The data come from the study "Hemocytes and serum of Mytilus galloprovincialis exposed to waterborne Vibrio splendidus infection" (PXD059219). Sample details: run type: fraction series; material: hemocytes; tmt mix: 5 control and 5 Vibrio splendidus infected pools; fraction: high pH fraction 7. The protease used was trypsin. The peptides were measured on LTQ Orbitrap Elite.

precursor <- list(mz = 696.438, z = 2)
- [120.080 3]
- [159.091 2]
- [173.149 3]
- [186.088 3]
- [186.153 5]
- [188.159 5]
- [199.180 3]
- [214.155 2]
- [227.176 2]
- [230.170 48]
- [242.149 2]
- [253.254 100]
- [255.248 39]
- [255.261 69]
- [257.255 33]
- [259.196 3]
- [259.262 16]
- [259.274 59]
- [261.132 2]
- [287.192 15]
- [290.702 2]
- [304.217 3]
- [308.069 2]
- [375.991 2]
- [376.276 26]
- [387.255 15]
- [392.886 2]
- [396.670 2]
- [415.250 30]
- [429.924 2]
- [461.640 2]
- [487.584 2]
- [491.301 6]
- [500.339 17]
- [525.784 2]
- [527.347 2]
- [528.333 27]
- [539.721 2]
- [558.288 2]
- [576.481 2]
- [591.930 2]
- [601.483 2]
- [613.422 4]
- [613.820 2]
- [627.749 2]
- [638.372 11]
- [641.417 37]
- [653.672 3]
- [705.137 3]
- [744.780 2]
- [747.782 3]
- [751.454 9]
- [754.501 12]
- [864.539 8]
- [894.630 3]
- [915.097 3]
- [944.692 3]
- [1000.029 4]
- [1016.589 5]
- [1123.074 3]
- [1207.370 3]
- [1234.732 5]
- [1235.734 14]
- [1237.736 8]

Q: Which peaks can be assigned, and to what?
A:
230.17	intact tag
641.42	b4
415.25	b2
528.33	b3
376.28	y1
500.34	a3
287.19	b1
387.26	a2
754.50	b5
638.37	y3
751.45	y4
864.54	y5
491.30	y2
1016.59	b7
613.42	a4
259.20	a1
120.08	immonium F

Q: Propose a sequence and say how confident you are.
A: [+229.1629]-GQILIFDK[+229.1629] (99%)

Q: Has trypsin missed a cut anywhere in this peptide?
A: No missed sites.

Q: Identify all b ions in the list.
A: b1, b2, b3, b4, b5 and b7.

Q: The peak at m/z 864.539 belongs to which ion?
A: m/z 864.539: y5, the last 5 residues (LIFDK), charge 1+.

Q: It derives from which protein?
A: Putative C1q domain containing protein MgC1q5 (MgC1q5, F0V442), residues 75 to 82 (shared; other genes: 2).